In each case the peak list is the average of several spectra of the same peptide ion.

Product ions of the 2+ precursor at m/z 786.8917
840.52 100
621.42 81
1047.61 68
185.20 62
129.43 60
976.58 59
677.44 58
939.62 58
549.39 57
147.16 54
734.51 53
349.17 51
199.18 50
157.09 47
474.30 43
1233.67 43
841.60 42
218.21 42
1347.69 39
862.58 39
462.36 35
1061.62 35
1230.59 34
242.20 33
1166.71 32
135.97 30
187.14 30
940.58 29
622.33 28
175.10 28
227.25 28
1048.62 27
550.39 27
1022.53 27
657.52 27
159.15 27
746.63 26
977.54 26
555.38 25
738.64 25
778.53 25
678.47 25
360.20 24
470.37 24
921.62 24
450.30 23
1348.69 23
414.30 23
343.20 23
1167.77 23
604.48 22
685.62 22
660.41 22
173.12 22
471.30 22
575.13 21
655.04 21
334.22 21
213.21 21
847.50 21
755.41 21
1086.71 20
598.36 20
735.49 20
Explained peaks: 147.16 = y1+; 157.09 = a2+; 185.20 = b2+; 218.21 = y2+; 242.20 = b3+; 343.20 = b4+; 349.17 = y3+; 462.36 = y4+; 470.37 = y8++; 549.39 = y5+; 550.39 = y5+ 13C; 657.52 = y12-H2O++; 660.41 = y6-NH3+; 677.44 = y6+; 678.47 = y6+ 13C; 840.52 = y7+; 841.60 = y7+ 13C; 921.62 = y8-H2O+; 939.62 = y8+; 940.58 = y8+ 13C; 1086.71 = y9+; 1230.59 = y11+
Top candidate: LAGTGSM(ox)VYQSLMAK [almost certain, 99%]
Mods: oxidation on M7; Chemical formula: C67H113N17O22S2; Calculated mass: 1571.7688 Da; Bonds covered: 12 of 14; Order taken from the database: L1-A2, G5-S6

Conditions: The sample derives from Zea mays. Note that fragmentation was by HCD. Expect fragment mass errors of up to 0.5 m/z.